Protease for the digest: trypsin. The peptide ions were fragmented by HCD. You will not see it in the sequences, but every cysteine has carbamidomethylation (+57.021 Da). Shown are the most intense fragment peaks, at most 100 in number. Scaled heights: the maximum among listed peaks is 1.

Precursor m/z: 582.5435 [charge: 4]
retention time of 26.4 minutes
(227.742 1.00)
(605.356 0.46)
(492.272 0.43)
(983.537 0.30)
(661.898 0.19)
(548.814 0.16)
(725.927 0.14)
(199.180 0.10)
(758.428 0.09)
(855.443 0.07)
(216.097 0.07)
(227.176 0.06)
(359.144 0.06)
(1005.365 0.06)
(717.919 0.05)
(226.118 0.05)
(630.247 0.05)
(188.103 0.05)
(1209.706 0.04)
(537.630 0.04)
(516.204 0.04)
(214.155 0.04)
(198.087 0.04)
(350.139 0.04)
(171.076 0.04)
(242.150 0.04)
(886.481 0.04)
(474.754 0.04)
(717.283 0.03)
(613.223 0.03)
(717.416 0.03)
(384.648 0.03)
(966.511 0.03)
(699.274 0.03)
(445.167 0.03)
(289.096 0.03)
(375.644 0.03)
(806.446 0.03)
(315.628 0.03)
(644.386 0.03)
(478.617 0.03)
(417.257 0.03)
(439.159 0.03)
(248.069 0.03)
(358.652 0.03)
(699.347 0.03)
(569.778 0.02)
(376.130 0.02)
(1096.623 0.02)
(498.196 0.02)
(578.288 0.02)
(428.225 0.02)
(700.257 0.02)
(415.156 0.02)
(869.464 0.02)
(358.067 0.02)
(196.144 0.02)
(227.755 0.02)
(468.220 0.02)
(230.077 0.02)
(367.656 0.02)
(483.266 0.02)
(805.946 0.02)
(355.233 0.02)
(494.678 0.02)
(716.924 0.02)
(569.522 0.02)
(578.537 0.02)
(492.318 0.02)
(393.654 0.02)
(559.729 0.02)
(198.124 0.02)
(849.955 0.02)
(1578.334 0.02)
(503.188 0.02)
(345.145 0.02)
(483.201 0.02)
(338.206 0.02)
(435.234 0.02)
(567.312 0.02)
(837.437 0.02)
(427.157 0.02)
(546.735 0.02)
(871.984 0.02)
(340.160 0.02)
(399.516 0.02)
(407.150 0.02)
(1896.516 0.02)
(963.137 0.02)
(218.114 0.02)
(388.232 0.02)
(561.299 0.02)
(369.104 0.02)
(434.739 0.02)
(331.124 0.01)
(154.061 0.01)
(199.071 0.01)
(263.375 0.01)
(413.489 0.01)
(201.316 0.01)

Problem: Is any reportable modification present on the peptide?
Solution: The answer is no.

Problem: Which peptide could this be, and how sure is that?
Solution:
1. NTNDANSCQIIIPQNQVNRK, probability 99%

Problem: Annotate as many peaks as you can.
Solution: a2 188.103, b2-H2O 198.087, int. PQ-CO 198.124, b2-NH3 199.071, int. II-CO 199.180, int. QI-CO 214.155, b2 216.097, int. PQ 226.118, int. II 227.176, int. ND 230.077, int. QI 242.150, int. SC 248.069, int. CQ 289.096, int. TND 331.124, int. PQN 340.160, int. QII 355.233, int. SCQ 376.130, int. NDAN 415.156, y3 417.257, b4-H2O 427.157, y7-NH3++ 435.234, b4 445.167, int. PQNQ 468.220, y8++ 492.272, b5-H2O 498.196, b5 516.204, y13+++ 537.630, y9++ 548.814, parent-NH3++++ 578.288, parent-NH3++++ M+1 578.537, y10++ 605.356, b6-NH3 613.223, b6 630.247, y5 644.386, y11++ 661.898, b7-H2O 699.274, b7-NH3 700.257, b7 717.283, y12-NH3++ 717.416, y12-NH3++ M+1 717.919, y12++ 725.927, y6 758.428, y13++ 805.946, y13++ M+1 806.446, y7-NH3 869.464, y7 886.481, y8-NH3 966.511, y8 983.537, b9 1005.365, y9 1096.623, y10 1209.706

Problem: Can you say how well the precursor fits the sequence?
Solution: Error 0.0 ppm vs. calculated m/z 582.5435.

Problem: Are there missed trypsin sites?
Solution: Missed cleavages: 1; C-terminal to R19.

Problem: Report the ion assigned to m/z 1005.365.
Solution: For m/z 1005.365, the assignment is b9: the first 9 residues (NTNDANSCQ), charge 1+.

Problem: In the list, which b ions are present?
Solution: b2, b4, b5, b6, b7 and b9.